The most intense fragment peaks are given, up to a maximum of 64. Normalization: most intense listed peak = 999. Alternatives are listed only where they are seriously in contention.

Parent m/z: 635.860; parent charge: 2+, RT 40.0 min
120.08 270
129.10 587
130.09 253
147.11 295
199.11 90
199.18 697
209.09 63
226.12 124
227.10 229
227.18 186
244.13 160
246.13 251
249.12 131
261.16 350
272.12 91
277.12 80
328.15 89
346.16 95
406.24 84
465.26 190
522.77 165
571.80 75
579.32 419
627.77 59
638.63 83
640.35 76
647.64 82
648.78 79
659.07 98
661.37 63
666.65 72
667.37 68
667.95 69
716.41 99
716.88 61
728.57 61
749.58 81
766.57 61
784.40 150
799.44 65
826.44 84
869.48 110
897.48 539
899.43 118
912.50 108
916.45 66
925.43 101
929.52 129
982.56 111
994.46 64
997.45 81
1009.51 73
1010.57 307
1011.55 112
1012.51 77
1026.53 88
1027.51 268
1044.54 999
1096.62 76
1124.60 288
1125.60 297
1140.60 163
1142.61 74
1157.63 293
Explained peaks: {"147.11": "y1 +K", "261.16": "y2 +N", "716.41": "y6", "929.52": "y8 +NV", "465.26": "y8^2+", "1044.54": "y9 +D", "522.77": "y9^2+", "1157.63": "y10 +I", "579.32": "y10^2+", "227.18": "b2 +II", "897.48": "b8", "1010.57": "b9 +I", "1124.60": "b10 +N", "129.10": "y1-H2O", "130.09": "y1-NH3", "244.13": "y2-NH3", "912.50": "y8-NH3", "1026.53": "y9-H2O", "1027.51": "y9-NH3", "1140.60": "y10-NH3", "199.18": "a2", "869.48": "a8", "1125.60": "b10 13C"}
Possible peptides:
  IIDNVRGEINK | 99%
Elemental formula: C54H95N17O18; Matched intensity: 64%; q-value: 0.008; Protein: Dynein heavy chain, cytoplasmic (LOC113503403, A0A7E5WLB6); Position in protein: 2273-2283; Order taken from the database: N4-V5, R6-E8

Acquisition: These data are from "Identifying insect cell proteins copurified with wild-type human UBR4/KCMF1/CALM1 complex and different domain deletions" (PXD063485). This one is from Trichoplusia ni. Sample details: strain: High Five cells; material: purified recombinant human UBR4/KCMF1/CALM1 complex with copurified insect proteins; extract: HisTrap affinity and size-exclusion purification. Protease: trypsin. Mass spectrometer: Orbitrap Exploris 480. Fragmentation method: HCD.